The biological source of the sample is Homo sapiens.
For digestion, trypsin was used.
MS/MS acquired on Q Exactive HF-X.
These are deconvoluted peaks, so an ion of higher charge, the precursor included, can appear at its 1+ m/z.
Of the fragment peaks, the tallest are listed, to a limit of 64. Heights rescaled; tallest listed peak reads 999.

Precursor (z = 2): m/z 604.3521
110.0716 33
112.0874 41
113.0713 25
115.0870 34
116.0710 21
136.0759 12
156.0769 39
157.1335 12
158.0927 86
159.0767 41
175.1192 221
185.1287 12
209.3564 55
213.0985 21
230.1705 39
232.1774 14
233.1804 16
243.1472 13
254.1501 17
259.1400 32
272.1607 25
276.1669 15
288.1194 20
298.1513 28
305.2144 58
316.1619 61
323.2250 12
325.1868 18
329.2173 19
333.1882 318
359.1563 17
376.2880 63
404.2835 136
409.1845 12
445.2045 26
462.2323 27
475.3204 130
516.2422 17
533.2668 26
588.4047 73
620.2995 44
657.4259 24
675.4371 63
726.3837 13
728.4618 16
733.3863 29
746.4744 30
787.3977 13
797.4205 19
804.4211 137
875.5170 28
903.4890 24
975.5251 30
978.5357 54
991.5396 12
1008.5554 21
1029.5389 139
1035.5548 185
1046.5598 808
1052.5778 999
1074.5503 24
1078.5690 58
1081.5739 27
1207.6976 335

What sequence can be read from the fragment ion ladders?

A precursor at m/z 604.3521 with charge 2+ means a neutral mass of 1206.690 Da.

The y series is read from the C-terminus and starts from water plus a proton (19.018):
y1 175.1192: +156.1014 = R
y2 276.1669: +101.0477 = T
y3 333.1882: +57.0213 = G
y4 462.2323: +129.0441 = E
y5 533.2668: +71.0345 = A
y6 620.2995: +87.0327 = S
y7 733.3863: +113.0868 = L/I
y8 804.4211: +71.0348 = A
Final y -> MH+: 403.28 = V with the terminal +304.21

b ladder from the N-terminus, baseline proton = 1.007:
b1 404.2835: +403.2762 = V with the terminal +304.21
b2 475.3204: +71.0369 = A
b3 588.4047: +113.0843 = L/I
b4 675.4371: +87.0324 = S
b5 746.4744: +71.0373 = A
b6 875.5170: +129.0426 = E
Remainder from the last b ion to MH+ minus water: 314.17 = a gap (residues unknown)

[TMTpro]-VAISAEGTR is the matched peptide, and its calculated mass is 1206.689 Da. The ladders do not distinguish L from I.

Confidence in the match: confident
What each peak is:
* 112.0874 = imm(R-NH3)
* 158.0927 = y1-NH3
* 175.1192 = y1
* 254.1501 = int AIS-H2O
* 259.1400 = y2-NH3
* 272.1607 = int AIS
* 276.1669 = y2
* 288.1194 = int SAE
* 305.2144 = tag ion
* 316.1619 = y3-NH3
* 333.1882 = y3
* 359.1563 = int AEGT
* 376.2880 = a1
* 404.2835 = b1
* 445.2045 = y4-NH3
* 462.2323 = y4
* 475.3204 = b2
* 516.2422 = y5-NH3
* 533.2668 = y5
* 588.4047 = b3
* 620.2995 = y6
* 657.4259 = b4-H2O
* 675.4371 = b4
* 728.4618 = b5-H2O
* 733.3863 = y7
* 746.4744 = b5
* 787.3977 = y8-NH3
* 804.4211 = y8
* 875.5170 = b6
* 1207.6976 = parent